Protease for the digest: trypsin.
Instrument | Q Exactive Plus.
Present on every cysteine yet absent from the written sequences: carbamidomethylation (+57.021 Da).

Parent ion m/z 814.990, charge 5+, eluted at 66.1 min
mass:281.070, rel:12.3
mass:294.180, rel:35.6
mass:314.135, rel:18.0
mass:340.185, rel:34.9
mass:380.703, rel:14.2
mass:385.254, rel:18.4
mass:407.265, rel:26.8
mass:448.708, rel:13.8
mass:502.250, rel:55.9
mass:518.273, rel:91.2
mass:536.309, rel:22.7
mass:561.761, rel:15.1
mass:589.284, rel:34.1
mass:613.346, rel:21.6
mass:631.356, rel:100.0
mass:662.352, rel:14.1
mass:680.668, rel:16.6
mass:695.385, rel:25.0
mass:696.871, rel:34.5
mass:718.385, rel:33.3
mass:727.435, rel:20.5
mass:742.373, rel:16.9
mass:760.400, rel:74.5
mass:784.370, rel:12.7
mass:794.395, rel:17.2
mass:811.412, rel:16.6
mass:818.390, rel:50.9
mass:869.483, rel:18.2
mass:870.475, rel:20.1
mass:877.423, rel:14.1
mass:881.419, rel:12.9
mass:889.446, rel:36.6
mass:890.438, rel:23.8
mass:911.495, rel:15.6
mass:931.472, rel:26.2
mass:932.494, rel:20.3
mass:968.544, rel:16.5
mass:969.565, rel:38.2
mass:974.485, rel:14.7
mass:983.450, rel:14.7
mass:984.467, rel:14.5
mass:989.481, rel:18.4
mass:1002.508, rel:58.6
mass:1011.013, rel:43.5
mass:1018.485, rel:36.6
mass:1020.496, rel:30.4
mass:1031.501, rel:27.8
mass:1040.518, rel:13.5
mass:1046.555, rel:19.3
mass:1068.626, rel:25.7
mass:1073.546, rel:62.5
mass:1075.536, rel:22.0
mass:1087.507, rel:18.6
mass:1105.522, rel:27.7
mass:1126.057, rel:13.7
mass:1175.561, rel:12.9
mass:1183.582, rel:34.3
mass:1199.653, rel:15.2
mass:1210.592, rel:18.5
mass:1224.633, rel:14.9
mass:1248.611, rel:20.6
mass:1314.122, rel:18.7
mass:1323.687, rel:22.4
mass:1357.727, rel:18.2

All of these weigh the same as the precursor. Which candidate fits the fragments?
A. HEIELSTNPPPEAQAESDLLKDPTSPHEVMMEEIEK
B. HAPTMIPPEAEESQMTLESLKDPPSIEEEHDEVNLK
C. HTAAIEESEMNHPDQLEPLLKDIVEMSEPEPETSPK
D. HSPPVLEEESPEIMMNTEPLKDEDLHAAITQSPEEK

Answer D: HSPPVLEEESPEIMMNTEPLKDEDLHAAITQSPEEK.

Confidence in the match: 99%
Explained peaks:
  294.180 internal PPV
  314.135 internal ESP
  340.185 internal PEI
  380.703 b7 2+
  407.265 internal PPVL
  502.250 y4
  518.273 b5
  536.309 internal PPVLE
  589.284 y5
  613.346 b6-H2O
  631.356 b6
  662.352 y12 2+
  760.400 b7
  818.390 y7
  889.446 b8
  931.472 y8
  989.481 y26 3+
  1002.508 y9
  1011.013 y18 2+
  1018.485 b9
  1073.546 y10
  1075.536 y19 2+
  1087.507 b10-H2O
  1105.522 b10
  1126.057 y20 2+
  1210.592 y11
  1248.611 y22 2+
  1314.122 y23 2+
  1323.687 y12